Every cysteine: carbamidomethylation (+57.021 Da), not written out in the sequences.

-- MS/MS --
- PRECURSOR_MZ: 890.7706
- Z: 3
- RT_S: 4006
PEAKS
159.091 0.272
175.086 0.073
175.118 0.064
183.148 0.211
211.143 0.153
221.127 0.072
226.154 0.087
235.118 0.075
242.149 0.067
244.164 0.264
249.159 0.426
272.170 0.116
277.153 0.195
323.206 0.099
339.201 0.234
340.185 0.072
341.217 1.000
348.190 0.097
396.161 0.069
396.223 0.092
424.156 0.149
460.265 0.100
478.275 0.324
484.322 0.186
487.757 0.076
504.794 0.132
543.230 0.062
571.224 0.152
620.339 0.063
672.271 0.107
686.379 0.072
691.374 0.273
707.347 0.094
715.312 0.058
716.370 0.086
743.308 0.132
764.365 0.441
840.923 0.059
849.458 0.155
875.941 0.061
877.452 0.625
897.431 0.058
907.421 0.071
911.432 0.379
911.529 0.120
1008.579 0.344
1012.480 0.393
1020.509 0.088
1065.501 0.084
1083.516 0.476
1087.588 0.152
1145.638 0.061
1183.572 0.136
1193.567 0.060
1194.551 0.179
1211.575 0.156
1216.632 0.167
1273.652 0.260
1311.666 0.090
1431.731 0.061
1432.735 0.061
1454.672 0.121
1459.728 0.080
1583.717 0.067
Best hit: unassigned

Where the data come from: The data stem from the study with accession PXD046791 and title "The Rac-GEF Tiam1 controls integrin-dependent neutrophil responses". The sample was sourced from Mus musculus. The study asks how the Rac-GEF Tiam1 controls neutrophil adhesion, migration and effector responses. Proteins binding nucleotide-free GST-Rac1-G15A were pulled down from fMLP-stimulated wild type and Tiam1 knockout mouse neutrophils and identified by mass spectrometry. The sample: material: neutrophils; treatment: fMLP; bait GST-Rac1-G15A; extract: GST-Rac1-G15A pull-down, high-pH reversed-phase fractions. The protease used was trypsin. Acquisition: HCD on Orbitrap Fusion Lumos.